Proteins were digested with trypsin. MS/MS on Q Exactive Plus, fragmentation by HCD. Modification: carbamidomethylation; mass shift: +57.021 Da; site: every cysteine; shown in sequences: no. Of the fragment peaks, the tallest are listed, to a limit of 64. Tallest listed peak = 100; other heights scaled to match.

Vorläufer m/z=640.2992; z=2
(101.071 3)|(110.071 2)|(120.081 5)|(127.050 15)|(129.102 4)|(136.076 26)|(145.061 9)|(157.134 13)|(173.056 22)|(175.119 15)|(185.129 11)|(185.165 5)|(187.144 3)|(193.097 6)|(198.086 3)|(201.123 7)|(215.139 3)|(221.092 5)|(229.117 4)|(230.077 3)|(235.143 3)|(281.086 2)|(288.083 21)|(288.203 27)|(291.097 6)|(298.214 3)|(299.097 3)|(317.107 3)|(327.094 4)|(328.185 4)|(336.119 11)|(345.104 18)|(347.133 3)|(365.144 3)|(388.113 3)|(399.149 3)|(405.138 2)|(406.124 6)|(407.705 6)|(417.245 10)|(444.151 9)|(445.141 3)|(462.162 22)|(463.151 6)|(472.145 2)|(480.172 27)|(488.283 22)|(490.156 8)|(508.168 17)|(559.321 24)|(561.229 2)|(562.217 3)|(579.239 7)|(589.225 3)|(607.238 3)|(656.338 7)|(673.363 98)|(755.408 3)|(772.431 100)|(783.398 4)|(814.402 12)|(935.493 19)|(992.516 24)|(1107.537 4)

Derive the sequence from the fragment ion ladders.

Precursor record: m/z 640.2992 | charge 2+ | neutral mass 1278.584 Da.

y ions: C-terminus first, starting mass water plus a proton (19.018):
y1 175.119: +156.101 = R
y2 288.203: +113.084 = L/I
y3 417.245: +129.042 = E
y4 488.283: +71.038 = A
y5 559.321: +71.038 = A
y6 673.363: +114.042 = N
y7 772.431: +99.068 = V
y8 935.493: +163.062 = Y
y9 992.516: +57.023 = G
y10 1107.537: +115.021 = D
Gap between the last y ion and the whole peptide (MH+): 172.05 = maybe D + G; order not shown

The b-ion series, read from the N-terminus, with a start of 1.007 (one proton):
b2 173.056: +172.049 = maybe D + G; order not shown
b3 288.083: +115.027 = D
b4 345.104: +57.021 = G
b5 508.168: +163.064 = Y
b6 607.238: +99.070 = V

So far the sequence reads [172.049]DGYVNAAELR, with masses in place of the unread parts. I and L are not distinguished.

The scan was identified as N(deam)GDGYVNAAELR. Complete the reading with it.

172.049 = N(deam)G (calculated 172.048)
The peptide's calculated mass is 1278.584 Da.

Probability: 0.99
Peak assignments: 175.119 -> y1+, 288.203 -> y2+, 417.245 -> y3+, 488.283 -> y4+, 559.321 -> y5+, 673.363 -> y6+, 772.431 -> y7+, 935.493 -> y8+, 992.516 -> y9+, 1107.537 -> y10+, 173.056 -> b2+, 288.083 -> b3+, 345.104 -> b4+, 508.168 -> b5+, 607.238 -> b6+, 656.338 -> y6-NH3+, 755.408 -> y7-NH3+, 327.094 -> b4-H2O+, 490.156 -> b5-H2O+, 589.225 -> b6-H2O+, 145.061 -> a2+, 317.107 -> a4+, 480.172 -> a5+, 579.239 -> a6+, 193.097 -> int. GY-CO, 221.092 -> int. GY, 230.077 -> int. GDG, 336.119 -> int. DGY, 136.076 -> imm Y